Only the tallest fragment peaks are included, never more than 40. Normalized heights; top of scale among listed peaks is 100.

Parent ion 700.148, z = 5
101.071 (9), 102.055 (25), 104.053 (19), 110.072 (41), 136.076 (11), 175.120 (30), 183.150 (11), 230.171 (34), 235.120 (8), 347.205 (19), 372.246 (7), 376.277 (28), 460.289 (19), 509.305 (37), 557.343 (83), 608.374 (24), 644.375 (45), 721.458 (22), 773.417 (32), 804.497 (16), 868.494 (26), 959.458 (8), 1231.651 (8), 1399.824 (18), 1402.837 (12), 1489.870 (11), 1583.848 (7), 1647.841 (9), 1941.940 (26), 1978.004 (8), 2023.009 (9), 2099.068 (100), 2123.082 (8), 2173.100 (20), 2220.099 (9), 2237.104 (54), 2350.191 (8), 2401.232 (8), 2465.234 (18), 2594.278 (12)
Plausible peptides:
1. (tmt)-AAHVLM(ox)PHESTVEHTHVDINEMESPLATR, 0.99
PTMs: a TMT 6/10/11-plex tag on the N-terminus and oxidation on M6
Formula: C146[13C]4H239N42[15N]O49S2
Monoisotopic mass: 3495.7078 Da
Intensity explained: 67%
Precursor neutral mass: 3495.704 Da
Order not fixed by the main ion series: A1-A2, P7-E9, S10-E13, H14-H16, V17-D18, N20-M22, A27-T28
Ions assigned:
- E immonium, 102.055
- M immonium, 104.053
- H immonium, 110.072
- y(1)+, 175.120
- whole tag, 230.171
- internal-PH, 235.120
- y(3)+, 347.205
- b(2)+, 372.246
- y(4)+, 460.289
- b(3)+, 509.305
- y(5)+, 557.343
- b(4)+, 608.374
- y(6)+, 644.375
- b(5)+, 721.458
- y(7)+, 773.417
- b(6)-CH4SO+, 804.497
- b(6)+, 868.494
- b(9)+, 1231.651
- b(13)-CH4SO+, 1583.848
- b(13)+, 1647.841
- b(16)+, 2023.009
- b(18)-CH4SO+, 2173.100
- b(18)+, 2237.104
- b(19)+, 2350.191

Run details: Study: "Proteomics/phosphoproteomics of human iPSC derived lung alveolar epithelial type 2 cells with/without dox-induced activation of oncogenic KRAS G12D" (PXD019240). Organism of origin: Homo sapiens. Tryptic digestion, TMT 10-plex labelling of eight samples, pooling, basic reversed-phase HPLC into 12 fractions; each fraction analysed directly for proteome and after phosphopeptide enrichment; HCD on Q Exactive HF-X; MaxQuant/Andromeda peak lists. Recorded for this sample: strain: iPSC line with NKX2-1 GFP and SFTPC tdTomato reporters; material: iPSC-derived alveolar epithelial type 2 cells; genotype: doxycycline-inducible KRAS G12D in AAVS1; extract: whole proteome; tmt mix: doxycycline vs vehicle. Proteins were digested with trypsin. Spectra were acquired on Q Exactive HF-X. Fragment m/z values are singly charged equivalents where a charge could be assigned, and as recorded otherwise.